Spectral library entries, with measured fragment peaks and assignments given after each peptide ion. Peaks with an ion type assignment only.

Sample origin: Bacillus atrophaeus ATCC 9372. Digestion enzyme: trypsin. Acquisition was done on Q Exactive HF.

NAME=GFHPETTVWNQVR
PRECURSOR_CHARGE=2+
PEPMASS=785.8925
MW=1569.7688
mz         Int.       annotation
================================
1229.623   100        y10
110.071    47         H immonium
342.155    47         b3
324.145    46         b3-H2O
674.840    18         y11-H2O 2+
1003.528   12         y8
683.843    9          y11 2+
702.369    8          y5
175.119    8          y1
1132.570   7          y9
615.315    7          y10 2+
235.118    6          HP internal
902.481    5          y7
801.427    4          y6
227.103    3          PE internal
314.161    3          a3
516.290    3          y4
606.307    2          y10-H2O 2+
328.150    2          PET internal
Estimated confidence: almost certain

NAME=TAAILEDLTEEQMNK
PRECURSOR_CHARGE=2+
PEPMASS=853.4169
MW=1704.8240
mz         Int.       annotation
================================
244.129    100        b3
1349.617   46         y11
173.092    40         b2
1236.536   38         y10
357.213    35         b4
879.386    35         y7
1107.484   29         y9
329.217    27         a4
649.295    23         y5
992.469    23         y8
129.102    21         y1-H2O
778.335    18         y6
1218.525   14         y10-H2O
392.196    12         y3
226.118    12         b3-H2O
147.112    11         y1
261.158    10         y2
145.097    10         a2
520.256    9          y4
503.227    8          y4-NH3
1090.496   7          y9-H2O iso1
1089.495   7          y9-H2O
Estimated confidence: almost certain

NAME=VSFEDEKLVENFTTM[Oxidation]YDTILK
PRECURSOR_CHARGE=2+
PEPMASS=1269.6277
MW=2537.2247
mz         Int.       annotation
================================
948.467    100        b8
1047.534   73         b9
1491.715   62         y12
474.329    60         y4
1590.774   55         y13
1427.705   54         y12-CH4SO
1526.778   46         y13-CH4SO
1362.651   39         y11
930.458    38         b8-H2O
1703.851   38         y14
260.196    35         y2
1176.584   32         b10
707.288    27         b6
1101.537   25         y9
752.413    24         y6
578.245    24         b5
835.392    23         b7
1261.095   23         precursor-NH3 2+
560.229    21         b5-H2O
1184.610   20         y10-CH4SO
1831.922   19         y15
1260.609   18         precursor-H2O 2+
1038.523   18         y17 2+
689.278    17         b6-H2O
1437.674   16         b12
589.353    16         y5
1000.499   16         y8
316.165    16         b3-H2O
931.450    15         b8-NH3
980.990    14         y16 2+
1248.615   13         y10
936.495    12         y8-CH4SO
1030.510   11         b9-NH3
373.279    11         y3
1538.732   11         b13
1029.518   11         b9-H2O
Estimated confidence: highly likely